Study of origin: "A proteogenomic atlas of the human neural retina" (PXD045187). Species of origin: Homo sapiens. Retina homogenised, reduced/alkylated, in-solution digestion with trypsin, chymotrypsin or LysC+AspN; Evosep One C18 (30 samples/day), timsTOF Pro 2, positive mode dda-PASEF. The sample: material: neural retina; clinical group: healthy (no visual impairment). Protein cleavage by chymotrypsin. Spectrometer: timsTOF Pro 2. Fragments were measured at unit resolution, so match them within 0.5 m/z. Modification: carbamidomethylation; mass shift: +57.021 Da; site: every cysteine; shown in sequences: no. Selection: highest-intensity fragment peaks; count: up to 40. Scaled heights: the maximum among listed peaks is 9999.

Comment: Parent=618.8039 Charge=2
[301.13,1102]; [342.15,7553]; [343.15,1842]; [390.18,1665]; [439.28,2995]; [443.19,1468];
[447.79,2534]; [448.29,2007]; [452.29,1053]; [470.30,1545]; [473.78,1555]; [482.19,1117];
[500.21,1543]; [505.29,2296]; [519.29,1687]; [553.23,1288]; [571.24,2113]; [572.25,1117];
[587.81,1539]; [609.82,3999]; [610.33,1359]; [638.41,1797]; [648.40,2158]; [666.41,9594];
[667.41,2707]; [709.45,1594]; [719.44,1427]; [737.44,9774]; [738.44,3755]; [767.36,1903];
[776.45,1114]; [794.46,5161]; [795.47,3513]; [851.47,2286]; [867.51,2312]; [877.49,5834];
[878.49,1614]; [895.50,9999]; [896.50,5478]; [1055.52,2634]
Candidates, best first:
  ELRAPVAGTCY	99%
Modifications: only the fixed ones
Elemental formula: C53H85N15O17S
Monoisotopic mass: 1235.5969 Da
Precursor error: -2.9 ppm
Matched intensity: 77%
Bonds covered: 6 of 10
Protein's organism: Homo sapiens
Stretches of unproven order: E1-A4, P5-V6
Assigned peaks:
ion	m/z
y2	342.15
y3	443.19
y4	500.21
y5	571.24
y7	767.36
b4	470.30
b6	666.41
b7	737.44
b8	794.46
b9	895.50
b9^2	448.29
b10	1055.52
y4-H2O	482.19
y5-H2O	553.23
b4-H2O	452.29
b6-H2O	648.40
b7-H2O	719.44
b8-H2O	776.45
b9-H2O	877.49
a6	638.41
a7	709.45
a9	867.51
parent-H2O^2	609.82
b6 iso1	667.41
b7 iso1	738.44
b9 iso1	896.50